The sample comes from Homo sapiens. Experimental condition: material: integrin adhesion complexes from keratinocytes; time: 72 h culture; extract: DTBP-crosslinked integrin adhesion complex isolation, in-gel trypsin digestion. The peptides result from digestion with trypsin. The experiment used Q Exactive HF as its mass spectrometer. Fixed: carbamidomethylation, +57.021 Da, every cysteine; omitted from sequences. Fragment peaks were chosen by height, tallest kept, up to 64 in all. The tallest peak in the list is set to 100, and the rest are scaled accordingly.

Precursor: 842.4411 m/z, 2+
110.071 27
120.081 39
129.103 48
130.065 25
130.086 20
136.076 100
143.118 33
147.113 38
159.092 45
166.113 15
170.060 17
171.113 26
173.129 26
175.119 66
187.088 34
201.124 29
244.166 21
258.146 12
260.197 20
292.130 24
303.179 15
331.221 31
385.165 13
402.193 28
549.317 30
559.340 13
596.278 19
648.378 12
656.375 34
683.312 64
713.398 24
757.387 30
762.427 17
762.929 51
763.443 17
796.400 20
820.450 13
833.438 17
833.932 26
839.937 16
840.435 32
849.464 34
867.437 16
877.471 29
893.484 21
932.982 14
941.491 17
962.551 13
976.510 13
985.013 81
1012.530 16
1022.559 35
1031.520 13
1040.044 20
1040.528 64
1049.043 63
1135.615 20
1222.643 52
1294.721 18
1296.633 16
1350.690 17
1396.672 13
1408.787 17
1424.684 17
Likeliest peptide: GIYQSLEGAVQAGQLK with a sodium ion in place of a proton (+21.982 Da) (unlocalised)
Conf.: low, 40%
Not ruled out: none in contention
Peaks accounted for: 147.113 y1; 260.197 y2; 1135.615 y11; 1222.643 y12; 1350.690 y13; 757.387 y14^2+; 171.113 b2; 1296.633 b13; 1424.684 b14; 129.103 y1-18; 130.086 y1-17; 143.118 a2; 833.438 precursor-18^2+; 833.932 precursor-17^2+; 136.076 Imm-Y